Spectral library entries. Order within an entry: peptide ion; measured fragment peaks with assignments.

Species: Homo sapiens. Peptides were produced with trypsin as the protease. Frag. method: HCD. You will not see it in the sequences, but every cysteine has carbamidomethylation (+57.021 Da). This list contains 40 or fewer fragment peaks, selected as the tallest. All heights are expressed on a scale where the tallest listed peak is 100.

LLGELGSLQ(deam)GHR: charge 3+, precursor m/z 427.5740
120.081 4
141.067 7
145.032 4
159.078 17 internal GE-28
171.114 9 internal LG
173.130 3
175.120 18 y1
187.073 31 internal GE
199.182 71 a2
215.140 4 internal EL-28
227.177 15 b2
243.135 4 internal EL
258.147 6 internal LGS
272.166 5
300.157 21 internal LGE
312.180 4 y2
340.680 5 y6-18^2+
349.684 6 y6^2+
369.202 38 y3
378.196 15 y7^2+
413.241 4 b4
425.733 7 y8-18^2+
434.738 32 y8^2+
456.297 4
480.234 4 y4-18
490.256 5 y9-18^2+
498.246 41 y4
518.765 5 y10-18^2+
527.772 28 y10^2+
575.308 3 y11-18^2+
584.318 6 y11^2+
584.811 5
611.329 24 y5
698.363 28 y6
737.375 8 y7-18
738.365 5 y7-17
755.385 100 y7
850.459 4 y8-18
868.470 32 y8
1054.534 4 y10
Estimated confidence: confident, 99%

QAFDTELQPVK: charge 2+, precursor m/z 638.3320
120.081 41 imm F
129.103 9 y1-18
130.086 15 y1-17
136.076 14
147.113 33 y1
154.098 9
155.082 15
169.133 13
172.108 13 a2
181.873 7
182.093 28 b2-18
200.103 32 b2
217.081 8 internal DT
241.069 49
250.986 7
263.103 8 internal FD
268.284 7
315.206 7
330.144 11 b3-17
343.235 100 y3
347.174 9 b3
418.363 8
444.189 14 b4-18
445.172 9 b4-17
471.293 10 y4
474.526 8
519.261 11
546.224 9 b5-17
584.379 17 y5
606.295 19
629.325 12 prec-18^2+
629.833 40
657.256 11
674.283 14 b6-18
713.421 16 y6
814.469 44 y7
915.421 16 b8-18
929.506 31 y8
1076.557 34 y9
1077.547 34
Estimated confidence: confident, 99%

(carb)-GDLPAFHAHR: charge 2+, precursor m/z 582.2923
101.035 8 b1
110.072 22 imm H
120.081 17 imm F
129.103 38
130.087 8
136.076 14
141.103 9 internal PA-28
143.118 13
147.113 13
159.092 15
169.098 13 internal PA
175.120 37 y1
187.144 7
201.123 8
215.139 8
216.062 22 b2
228.135 8
268.166 7
296.197 7
301.151 10 a3
312.177 7 y2
316.166 7 internal PAF
326.154 7
329.147 11 b3
333.192 14
334.173 7 y5^2+
383.216 15 y3
390.677 14
418.221 39 y7^2+
459.225 7
520.276 23 y4
524.263 8 internal PAFHA
667.344 21 y5
738.380 24 y6
739.393 9
780.338 7
801.377 8
818.409 11 y7-17
835.434 100 y7
837.455 7
Estimated confidence: probable, 90%

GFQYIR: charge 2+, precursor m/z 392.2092
120.081 47 imm F
136.075 2 imm Y
149.023 100
158.092 2 y1-17
167.033 13
175.118 19 y1
177.102 61 a2
199.180 1
205.096 8 b2
222.123 2
246.122 1
247.107 2
249.159 3 internal YI-28
264.133 2 internal QY-28
271.176 4 y2-17
274.118 1
277.155 1 internal YI
281.160 17
288.202 9 y2
292.128 2 internal QY
333.154 2 b3
355.186 1 y5-17^2+
383.205 2 prec-18^2+
387.202 1
405.212 1 internal QYI
416.229 1
434.238 2 y3-17
446.235 1
451.265 39 y3
530.310 1
544.285 2
559.317 4
561.312 9 y4-18
562.297 24 y4-17
579.323 73 y4
672.402 2
Estimated confidence: probable, 95%